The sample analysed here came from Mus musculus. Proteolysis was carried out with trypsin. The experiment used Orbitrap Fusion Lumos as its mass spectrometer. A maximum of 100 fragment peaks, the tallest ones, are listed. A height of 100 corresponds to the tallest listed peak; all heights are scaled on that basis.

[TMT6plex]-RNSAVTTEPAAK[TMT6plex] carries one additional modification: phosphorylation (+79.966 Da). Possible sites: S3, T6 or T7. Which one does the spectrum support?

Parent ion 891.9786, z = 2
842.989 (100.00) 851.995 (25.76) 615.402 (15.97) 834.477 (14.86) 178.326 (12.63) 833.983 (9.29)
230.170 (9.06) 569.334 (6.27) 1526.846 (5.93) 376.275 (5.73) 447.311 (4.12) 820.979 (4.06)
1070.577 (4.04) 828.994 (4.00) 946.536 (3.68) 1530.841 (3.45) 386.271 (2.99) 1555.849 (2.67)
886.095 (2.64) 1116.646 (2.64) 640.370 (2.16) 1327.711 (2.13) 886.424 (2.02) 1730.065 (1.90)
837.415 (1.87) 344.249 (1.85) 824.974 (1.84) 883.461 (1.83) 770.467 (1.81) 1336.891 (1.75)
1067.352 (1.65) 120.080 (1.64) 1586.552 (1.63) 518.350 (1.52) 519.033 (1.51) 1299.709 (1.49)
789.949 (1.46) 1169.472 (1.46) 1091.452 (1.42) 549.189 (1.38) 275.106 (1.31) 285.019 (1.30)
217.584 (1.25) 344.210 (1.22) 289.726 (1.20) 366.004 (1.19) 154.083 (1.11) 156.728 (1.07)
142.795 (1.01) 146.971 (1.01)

On the basis of b5 at 837.415, y7 at 946.536 and y9 at 1116.646, the site that fits is S3, not T6. S3, not T7, is consistent with b5 at 837.415, y7 at 946.536 and y9 at 1116.646. The modified site is S3, giving [TMT6plex]-RNS[Phospho]AVTTEPAAK[TMT6plex].

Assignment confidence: firm
Assigned peaks:
230.170	tag ion
376.275	y1
386.271	b1
447.311	y2
518.350	y3
569.334	b3-H3PO4
615.402	y4
640.370	b4-H3PO4
837.415	b5
842.989	prec-H3PO4²⁺
883.461	prec-NH3²⁺
946.536	y7
1070.577	b8-H3PO4
1116.646	y9
1299.709	y11-H3PO4